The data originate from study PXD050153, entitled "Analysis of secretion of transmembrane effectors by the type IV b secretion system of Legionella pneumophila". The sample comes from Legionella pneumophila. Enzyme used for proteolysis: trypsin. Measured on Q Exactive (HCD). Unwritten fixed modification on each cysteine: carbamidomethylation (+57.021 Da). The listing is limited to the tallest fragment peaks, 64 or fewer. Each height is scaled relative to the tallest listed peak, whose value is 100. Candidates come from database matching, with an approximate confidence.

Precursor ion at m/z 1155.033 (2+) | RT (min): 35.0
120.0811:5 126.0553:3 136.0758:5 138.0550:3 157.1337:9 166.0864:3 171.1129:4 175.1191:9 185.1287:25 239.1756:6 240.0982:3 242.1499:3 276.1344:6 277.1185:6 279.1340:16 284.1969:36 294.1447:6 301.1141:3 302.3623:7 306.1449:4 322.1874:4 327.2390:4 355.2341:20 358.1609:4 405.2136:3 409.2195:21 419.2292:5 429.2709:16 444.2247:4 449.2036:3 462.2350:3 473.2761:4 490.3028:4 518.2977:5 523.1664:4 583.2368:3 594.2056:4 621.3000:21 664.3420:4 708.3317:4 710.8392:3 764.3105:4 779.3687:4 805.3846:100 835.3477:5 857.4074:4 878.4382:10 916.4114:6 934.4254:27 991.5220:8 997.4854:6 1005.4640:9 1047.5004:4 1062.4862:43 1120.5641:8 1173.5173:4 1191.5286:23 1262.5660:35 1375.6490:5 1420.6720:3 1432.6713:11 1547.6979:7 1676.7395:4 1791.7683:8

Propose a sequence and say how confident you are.
1. ALVAYDEDGLAEGAEPSPDSFR (confident)

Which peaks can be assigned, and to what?
120.08 → imm(F)
136.08 → imm(Y)
157.13 → a2
171.11 → int(VA)
175.12 → y1
185.13 → b2
242.15 → int(GLA)
284.20 → b3
322.19 → y2
327.24 → a4
355.23 → b4
409.22 → y3
449.20 → int(VAYD)
490.30 → a5
518.30 → b5
523.17 → int(YDED)
621.30 → y5
708.33 → y6
805.38 → y7
916.41 → b9-H2O
1005.46 → y9
1047.50 → b10
1062.49 → y10
1173.52 → y11-H2O
1191.53 → y11
1262.57 → y12
1375.65 → b14
1432.67 → y14
1547.70 → y15
1676.74 → y16
1791.77 → y17

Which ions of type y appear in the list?
y1, y2, y3, y5, y6, y7, y9, y10, y11, y12, y14, y15, y16 and y17.